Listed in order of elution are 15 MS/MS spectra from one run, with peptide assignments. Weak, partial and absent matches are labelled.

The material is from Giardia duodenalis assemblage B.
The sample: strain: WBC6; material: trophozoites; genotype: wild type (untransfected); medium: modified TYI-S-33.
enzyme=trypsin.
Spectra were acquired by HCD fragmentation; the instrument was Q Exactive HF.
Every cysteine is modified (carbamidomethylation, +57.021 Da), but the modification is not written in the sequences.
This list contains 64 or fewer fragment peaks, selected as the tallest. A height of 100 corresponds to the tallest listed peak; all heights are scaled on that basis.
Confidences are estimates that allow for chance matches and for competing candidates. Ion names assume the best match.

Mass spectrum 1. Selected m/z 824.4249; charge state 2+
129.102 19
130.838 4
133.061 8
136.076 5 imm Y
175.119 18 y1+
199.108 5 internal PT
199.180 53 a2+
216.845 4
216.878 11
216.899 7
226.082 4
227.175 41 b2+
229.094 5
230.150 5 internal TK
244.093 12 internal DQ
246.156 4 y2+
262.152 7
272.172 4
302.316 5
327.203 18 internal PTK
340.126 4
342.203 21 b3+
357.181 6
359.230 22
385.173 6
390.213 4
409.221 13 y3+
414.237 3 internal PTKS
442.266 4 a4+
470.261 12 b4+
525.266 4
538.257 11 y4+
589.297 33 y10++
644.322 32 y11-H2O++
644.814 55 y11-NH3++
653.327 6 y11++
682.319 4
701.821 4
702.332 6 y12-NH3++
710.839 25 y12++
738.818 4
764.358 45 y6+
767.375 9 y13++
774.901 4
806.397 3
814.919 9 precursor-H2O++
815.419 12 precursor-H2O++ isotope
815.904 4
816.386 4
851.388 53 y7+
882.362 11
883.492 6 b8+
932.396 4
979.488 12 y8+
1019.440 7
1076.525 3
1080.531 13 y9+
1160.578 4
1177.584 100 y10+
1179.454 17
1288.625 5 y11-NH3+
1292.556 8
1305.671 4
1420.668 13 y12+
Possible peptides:
#1 LIDQPTKSPEEYAR as its M+1 isotope 0.99
Modified residues: none

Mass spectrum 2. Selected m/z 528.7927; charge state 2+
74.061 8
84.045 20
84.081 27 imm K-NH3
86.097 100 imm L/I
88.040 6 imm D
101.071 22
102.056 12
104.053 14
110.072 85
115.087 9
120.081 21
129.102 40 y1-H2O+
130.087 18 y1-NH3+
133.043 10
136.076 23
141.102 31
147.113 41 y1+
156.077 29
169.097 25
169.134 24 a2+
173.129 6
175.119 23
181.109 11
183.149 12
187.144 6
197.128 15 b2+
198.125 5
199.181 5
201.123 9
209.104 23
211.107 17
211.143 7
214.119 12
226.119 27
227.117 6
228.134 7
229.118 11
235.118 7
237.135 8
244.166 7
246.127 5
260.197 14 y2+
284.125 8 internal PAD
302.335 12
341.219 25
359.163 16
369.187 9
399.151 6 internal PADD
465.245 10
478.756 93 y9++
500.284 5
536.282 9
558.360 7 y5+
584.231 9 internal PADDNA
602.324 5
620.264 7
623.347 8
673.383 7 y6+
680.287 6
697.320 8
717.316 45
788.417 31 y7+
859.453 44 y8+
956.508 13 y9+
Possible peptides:
#1 VPADDNALLK as its M+1 isotope 0.99
Modified residues: none
From protein: Spindle pole protein/ putative/ BRO1-like domain (QR46_4661, A0A132NMR9)

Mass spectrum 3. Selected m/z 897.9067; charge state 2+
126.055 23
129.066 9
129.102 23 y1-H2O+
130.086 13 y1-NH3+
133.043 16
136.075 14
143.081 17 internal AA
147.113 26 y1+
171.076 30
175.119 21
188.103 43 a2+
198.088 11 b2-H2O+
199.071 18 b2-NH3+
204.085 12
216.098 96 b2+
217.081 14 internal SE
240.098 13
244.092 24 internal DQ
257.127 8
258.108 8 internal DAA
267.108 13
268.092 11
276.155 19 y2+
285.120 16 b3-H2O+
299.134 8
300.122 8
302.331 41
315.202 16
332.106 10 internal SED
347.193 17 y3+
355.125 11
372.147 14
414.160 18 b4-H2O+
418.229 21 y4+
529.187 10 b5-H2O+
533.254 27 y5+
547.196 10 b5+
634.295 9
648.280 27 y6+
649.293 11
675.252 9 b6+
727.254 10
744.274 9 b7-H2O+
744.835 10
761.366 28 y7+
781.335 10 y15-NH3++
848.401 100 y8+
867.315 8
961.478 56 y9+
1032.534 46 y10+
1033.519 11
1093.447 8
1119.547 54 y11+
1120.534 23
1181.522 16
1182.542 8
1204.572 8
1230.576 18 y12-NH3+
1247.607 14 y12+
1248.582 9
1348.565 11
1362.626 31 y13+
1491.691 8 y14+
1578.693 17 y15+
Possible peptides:
#1 NTSEDQSALSLDDAAEK as its M+1 isotope 0.99
Modified residues: none

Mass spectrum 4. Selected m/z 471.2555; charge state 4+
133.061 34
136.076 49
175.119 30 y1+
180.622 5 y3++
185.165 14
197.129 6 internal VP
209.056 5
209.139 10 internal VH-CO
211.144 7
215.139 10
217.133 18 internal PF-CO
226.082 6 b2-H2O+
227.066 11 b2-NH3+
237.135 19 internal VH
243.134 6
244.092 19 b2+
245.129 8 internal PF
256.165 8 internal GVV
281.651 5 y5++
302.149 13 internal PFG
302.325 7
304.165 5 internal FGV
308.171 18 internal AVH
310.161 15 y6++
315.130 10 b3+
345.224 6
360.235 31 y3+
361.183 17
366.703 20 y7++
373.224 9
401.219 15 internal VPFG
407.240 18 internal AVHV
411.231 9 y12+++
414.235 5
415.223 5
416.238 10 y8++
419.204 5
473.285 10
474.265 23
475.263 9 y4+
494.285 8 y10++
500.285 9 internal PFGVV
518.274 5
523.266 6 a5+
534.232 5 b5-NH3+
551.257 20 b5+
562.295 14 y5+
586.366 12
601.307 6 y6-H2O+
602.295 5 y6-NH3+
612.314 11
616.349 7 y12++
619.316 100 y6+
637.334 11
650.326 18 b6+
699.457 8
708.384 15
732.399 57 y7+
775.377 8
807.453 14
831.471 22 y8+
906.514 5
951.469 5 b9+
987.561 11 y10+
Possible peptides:
#1 DQAVHVPFGVVLGSDGKR as its M+1 isotope 0.99
Modified residues: none

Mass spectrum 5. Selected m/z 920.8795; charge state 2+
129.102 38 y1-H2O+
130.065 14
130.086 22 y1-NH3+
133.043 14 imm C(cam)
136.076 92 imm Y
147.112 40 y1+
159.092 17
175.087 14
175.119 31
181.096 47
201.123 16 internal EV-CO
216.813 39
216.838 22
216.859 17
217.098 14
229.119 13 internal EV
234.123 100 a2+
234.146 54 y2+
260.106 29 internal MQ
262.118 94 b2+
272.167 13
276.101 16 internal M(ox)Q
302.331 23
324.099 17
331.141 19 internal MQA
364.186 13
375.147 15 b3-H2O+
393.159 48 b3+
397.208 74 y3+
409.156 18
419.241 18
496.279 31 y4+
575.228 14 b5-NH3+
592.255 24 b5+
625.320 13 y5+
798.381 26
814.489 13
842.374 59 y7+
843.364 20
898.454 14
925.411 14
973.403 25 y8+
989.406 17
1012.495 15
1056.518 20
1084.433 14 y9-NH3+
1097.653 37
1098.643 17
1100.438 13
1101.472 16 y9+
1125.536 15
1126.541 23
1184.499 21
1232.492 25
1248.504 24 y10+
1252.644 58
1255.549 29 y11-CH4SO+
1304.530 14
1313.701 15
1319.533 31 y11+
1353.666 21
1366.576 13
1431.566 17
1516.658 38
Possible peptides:
#1 NFMQAM(ox)QMGCEVYSK as its M+1 isotope 0.80
#2 NFMQAMQM(ox)GCEVYSK as its M+1 isotope 0.15
Same sequence; the site is what is uncertain.
From protein: phosphopyruvate hydratase (QR46_0277, A0A132P053)

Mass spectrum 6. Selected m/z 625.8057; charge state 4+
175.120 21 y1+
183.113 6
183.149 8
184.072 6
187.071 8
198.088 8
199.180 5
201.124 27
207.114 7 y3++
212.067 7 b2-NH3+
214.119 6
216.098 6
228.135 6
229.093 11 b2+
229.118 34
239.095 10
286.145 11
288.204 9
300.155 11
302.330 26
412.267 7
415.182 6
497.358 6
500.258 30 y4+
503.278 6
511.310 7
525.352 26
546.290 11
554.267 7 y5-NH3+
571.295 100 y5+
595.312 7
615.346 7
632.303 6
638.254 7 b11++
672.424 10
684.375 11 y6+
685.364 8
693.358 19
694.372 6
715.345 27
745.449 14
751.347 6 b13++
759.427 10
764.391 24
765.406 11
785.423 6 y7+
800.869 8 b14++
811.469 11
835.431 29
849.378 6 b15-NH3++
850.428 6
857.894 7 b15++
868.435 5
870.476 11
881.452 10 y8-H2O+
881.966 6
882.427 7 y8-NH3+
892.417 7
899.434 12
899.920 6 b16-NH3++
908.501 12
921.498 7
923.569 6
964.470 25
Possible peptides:
#1 NNDFESGKDMHILVNTIASTHR as its M+1 isotope 0.90
Modified residues: none
From protein: SSU ribosomal protein S18P (QR46_4180, A0A132NPD0)

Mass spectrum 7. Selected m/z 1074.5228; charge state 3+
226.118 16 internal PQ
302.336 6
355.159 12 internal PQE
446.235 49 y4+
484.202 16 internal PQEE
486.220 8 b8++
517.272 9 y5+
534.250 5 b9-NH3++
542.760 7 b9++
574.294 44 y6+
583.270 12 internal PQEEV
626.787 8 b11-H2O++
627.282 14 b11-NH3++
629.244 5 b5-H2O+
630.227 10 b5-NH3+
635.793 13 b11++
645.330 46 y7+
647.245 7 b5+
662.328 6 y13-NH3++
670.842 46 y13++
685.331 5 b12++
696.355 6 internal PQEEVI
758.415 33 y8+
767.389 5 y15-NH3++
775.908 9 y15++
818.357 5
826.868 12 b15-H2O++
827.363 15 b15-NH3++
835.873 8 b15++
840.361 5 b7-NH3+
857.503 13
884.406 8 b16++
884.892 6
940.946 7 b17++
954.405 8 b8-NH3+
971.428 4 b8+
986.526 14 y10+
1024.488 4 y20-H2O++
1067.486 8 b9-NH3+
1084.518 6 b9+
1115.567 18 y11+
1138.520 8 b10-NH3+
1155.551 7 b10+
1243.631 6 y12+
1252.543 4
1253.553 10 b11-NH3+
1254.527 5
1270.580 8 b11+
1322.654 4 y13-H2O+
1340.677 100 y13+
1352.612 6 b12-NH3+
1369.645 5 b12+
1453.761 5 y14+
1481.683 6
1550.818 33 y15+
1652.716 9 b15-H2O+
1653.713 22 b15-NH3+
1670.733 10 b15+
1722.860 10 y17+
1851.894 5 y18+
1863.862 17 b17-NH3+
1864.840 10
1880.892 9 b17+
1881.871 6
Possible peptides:
#1 QHHDEPLNLADVEGDPLPQEEVIAGAPSSR as its M+1 isotope 0.99
Modified residues: none

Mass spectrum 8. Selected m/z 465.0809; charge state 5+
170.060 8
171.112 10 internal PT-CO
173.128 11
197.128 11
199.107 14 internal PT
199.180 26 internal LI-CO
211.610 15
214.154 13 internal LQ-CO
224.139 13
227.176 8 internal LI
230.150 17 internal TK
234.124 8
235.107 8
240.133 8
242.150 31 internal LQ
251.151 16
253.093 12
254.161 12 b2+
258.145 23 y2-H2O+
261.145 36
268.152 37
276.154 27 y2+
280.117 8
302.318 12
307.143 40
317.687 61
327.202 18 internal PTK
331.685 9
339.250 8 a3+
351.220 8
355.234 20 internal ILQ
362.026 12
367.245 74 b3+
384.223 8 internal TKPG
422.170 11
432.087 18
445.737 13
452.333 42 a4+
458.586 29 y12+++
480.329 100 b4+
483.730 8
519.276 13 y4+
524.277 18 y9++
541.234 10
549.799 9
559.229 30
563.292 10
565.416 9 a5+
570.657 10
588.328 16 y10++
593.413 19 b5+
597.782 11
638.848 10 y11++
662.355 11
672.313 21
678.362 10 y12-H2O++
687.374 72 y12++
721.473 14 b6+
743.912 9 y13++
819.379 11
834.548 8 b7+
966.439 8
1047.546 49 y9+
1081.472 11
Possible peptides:
#1 RPLILQLIPTKPGQFVKDEK as its M+1 isotope 0.99
Modified residues: none

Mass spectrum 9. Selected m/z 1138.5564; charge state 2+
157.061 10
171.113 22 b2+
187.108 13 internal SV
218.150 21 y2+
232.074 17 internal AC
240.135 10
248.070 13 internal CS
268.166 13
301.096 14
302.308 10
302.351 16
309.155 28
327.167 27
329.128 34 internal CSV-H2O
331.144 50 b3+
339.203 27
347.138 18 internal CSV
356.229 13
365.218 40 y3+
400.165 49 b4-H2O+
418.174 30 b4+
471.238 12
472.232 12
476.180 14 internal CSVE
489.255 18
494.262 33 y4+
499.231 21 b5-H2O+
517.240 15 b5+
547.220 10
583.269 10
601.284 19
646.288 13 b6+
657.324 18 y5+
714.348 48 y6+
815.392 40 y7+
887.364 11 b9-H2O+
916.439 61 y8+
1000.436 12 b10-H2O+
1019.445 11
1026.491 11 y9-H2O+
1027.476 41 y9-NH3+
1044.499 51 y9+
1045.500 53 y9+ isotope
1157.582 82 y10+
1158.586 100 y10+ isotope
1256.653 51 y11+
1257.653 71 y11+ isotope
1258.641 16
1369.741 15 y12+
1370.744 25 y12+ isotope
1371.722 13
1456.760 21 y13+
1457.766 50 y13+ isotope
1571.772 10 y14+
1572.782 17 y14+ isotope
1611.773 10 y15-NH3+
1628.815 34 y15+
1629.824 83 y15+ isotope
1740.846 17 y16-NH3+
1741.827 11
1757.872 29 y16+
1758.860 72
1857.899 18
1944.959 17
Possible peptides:
#1 VACSVEGDSLVIQTTGYEFAK as its M+2 isotope 0.99
Modified residues: only the fixed ones
From protein: Large ribosomal subunit protein eL22 (QR46_3012, A0A132NSD8)

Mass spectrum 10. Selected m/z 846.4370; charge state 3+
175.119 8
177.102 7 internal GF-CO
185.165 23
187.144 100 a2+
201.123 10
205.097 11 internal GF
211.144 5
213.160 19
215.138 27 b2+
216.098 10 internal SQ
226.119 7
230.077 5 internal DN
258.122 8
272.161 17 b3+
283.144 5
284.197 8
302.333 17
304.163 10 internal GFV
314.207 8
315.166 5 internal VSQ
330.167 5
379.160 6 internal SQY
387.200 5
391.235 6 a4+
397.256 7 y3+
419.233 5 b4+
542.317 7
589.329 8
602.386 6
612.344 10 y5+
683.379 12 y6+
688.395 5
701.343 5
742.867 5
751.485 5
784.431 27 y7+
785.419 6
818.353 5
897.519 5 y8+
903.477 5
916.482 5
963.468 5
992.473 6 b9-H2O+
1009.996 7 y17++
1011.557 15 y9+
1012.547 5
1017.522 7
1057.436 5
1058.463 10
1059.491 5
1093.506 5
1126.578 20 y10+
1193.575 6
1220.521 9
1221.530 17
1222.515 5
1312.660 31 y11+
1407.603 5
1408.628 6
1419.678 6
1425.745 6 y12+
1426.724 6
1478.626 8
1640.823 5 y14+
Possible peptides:
#1 TIGFVSQYNTLWDNLTASQHIK as its M+1 isotope 0.99
Modified residues: none
From protein: ABC transporter family protein (QR46_0867, A0A132NYK0)

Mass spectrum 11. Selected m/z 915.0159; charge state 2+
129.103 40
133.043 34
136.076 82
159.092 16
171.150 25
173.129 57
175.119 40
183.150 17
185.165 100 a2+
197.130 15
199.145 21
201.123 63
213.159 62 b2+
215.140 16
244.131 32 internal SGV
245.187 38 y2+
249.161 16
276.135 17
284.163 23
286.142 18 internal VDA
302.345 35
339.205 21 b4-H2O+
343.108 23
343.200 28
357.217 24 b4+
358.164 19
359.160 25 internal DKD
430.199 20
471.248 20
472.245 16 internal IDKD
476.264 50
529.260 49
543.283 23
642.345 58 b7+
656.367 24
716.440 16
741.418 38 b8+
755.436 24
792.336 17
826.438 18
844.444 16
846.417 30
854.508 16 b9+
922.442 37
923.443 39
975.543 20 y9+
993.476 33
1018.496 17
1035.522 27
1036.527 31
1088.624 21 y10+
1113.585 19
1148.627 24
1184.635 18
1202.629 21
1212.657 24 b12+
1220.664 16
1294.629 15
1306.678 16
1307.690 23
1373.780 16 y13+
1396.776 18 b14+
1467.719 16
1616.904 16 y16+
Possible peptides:
#1 VISGVDAVIDKDLATSLL 0.99
Modified residues: none

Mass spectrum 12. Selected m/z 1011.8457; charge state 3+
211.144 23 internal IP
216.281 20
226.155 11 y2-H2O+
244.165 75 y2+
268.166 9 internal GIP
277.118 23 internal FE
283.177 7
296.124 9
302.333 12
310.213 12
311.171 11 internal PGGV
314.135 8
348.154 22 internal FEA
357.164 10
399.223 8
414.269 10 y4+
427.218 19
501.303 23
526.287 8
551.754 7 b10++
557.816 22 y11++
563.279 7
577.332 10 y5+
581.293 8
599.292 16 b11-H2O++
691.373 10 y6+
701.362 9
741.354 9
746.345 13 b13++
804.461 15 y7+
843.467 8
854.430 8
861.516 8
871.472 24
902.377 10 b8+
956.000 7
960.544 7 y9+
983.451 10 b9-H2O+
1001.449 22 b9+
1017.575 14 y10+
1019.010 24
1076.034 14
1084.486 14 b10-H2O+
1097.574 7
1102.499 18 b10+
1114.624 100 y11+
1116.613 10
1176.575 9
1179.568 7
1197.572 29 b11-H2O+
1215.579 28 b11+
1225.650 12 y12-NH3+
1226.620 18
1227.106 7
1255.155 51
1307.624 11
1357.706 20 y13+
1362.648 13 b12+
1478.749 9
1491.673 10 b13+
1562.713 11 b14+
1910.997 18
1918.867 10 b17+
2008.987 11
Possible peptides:
#1 ECALAGHYVTIFEALDQPGGVLNYGIPK as its M+1 isotope 0.99
Modified residues: only the fixed ones

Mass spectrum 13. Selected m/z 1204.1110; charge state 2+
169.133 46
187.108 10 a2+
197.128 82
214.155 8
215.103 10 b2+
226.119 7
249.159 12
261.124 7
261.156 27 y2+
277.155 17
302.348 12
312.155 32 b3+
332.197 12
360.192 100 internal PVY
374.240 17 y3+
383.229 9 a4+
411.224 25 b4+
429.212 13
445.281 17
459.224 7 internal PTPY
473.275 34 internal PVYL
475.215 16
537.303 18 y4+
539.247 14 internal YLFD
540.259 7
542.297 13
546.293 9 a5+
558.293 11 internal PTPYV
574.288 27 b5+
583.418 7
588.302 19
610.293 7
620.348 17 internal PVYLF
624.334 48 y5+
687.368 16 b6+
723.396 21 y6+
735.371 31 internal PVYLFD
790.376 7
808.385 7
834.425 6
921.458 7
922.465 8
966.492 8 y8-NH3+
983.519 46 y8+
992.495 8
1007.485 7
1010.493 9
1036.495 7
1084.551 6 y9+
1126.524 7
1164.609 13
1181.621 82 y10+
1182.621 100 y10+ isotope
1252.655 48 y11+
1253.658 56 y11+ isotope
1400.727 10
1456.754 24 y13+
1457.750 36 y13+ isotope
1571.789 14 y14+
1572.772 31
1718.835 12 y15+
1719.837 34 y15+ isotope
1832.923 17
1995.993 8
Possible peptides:
#1 DVPVYLFDGFAPTPYVSYLNK as its M+2 isotope 0.99
Modified residues: none

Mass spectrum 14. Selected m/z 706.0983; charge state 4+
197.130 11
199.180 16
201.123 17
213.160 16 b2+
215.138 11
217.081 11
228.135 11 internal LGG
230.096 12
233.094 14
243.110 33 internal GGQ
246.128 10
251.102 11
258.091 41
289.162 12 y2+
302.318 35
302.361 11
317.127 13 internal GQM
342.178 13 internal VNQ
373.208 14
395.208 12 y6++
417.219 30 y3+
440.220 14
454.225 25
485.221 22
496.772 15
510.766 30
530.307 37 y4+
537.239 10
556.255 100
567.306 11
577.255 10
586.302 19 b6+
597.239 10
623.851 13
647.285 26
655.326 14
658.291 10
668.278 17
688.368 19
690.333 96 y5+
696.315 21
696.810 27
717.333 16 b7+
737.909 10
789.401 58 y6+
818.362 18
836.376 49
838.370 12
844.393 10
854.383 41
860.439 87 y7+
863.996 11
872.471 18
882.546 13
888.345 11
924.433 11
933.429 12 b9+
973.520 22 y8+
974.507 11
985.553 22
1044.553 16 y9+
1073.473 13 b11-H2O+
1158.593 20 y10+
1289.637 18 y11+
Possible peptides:
#1 VLGGQMMSEASVNQVMNALAVCIQNR as its M+1 isotope 0.98
Modified residues: only the fixed ones

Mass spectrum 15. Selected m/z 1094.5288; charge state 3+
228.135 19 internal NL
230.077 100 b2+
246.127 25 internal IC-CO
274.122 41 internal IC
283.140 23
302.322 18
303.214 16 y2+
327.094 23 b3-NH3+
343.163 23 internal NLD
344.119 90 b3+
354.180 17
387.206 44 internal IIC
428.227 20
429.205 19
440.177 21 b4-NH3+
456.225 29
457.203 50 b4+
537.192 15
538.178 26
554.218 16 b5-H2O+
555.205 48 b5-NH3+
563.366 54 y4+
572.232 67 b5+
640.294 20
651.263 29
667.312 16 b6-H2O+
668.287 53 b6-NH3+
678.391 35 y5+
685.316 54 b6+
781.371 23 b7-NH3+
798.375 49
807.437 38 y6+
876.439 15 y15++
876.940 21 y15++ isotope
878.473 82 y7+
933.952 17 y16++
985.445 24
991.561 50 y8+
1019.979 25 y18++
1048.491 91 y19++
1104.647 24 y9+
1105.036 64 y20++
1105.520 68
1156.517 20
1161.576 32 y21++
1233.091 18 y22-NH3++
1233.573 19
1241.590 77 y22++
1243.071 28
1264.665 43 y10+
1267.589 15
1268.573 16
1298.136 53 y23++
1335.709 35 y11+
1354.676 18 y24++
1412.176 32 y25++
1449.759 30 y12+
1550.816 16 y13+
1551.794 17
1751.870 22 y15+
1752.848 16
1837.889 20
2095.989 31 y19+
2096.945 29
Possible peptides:
#1 DNNLDIICIIGGDDSNTNACLLAEDFLKR as its M+2 isotope 0.99
Modified residues: only the fixed ones